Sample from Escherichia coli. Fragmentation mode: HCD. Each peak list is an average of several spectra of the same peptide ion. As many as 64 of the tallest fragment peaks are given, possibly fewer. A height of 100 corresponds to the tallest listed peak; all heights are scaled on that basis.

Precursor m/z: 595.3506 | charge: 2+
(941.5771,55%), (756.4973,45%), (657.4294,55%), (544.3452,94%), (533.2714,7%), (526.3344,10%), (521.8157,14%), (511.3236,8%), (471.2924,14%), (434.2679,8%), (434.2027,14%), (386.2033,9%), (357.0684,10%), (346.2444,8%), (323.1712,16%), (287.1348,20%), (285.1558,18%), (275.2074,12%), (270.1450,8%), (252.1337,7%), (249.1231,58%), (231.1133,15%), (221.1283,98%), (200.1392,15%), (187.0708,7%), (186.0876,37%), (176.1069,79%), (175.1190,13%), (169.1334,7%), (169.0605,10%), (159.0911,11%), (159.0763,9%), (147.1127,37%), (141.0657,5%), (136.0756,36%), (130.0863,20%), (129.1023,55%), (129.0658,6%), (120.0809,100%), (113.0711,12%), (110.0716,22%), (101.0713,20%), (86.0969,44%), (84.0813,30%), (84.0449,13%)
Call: FTGQVLPTAKK
Probability correct: 99%
Mods: none | Formula: C55H92N14O15 | Calculated monoisotopic mass: 1188.6867 Da | Stretches of unproven order: G3-Q4, P7-T8
Peak identities:
(941.5771,55%) <y(9)>, (756.4973,45%) <y(7)>, (657.4294,55%) <y(6)>, (544.3452,94%) <y(5)>, (533.2714,7%) <b(5)>, (526.3344,10%) <y(5)-H2O>, (521.8157,14%) <y(10)²⁺>, (511.3236,8%) <?>, (471.2924,14%) <y(9)²⁺>, (434.2679,8%) <y(8)-NH3²⁺>, (434.2027,14%) <b(4)>, (386.2033,9%) <int TGQV>, (357.0684,10%) <?>, (346.2444,8%) <y(3)>, (323.1712,16%) <?>, (287.1348,20%) <int TGQ>, (285.1558,18%) <int GQV>, (275.2074,12%) <y(2)>, (270.1450,8%) <int PTA>, (252.1337,7%) <int PTA-H2O>, (249.1231,58%) <b(2)>, (231.1133,15%) <b(2)-H2O>, (221.1283,98%) <a(2)>, (200.1392,15%) <int AK>, (187.0708,7%) <?>, (186.0876,37%) <int GQ>, (176.1069,79%) <?>, (175.1190,13%) <?>, (169.1334,7%) <?>, (169.0605,10%) <?>, (159.0911,11%) <?>, (159.0763,9%) <int TG>, (147.1127,37%) <y(1)>, (141.0657,5%) <int TG-H2O>, (136.0756,36%) <?>, (130.0863,20%) <y(1)-NH3>, (129.1023,55%) <y(1)-H2O>, (129.0658,6%) <?>, (120.0809,100%) <Imm-F>, (113.0711,12%) <?>, (110.0716,22%) <?>, (101.0713,20%) <Imm-Q>, (86.0969,44%) <Imm-L/I>, (84.0813,30%) <Imm-K-NH3>, (84.0449,13%) <Imm-Q-NH3>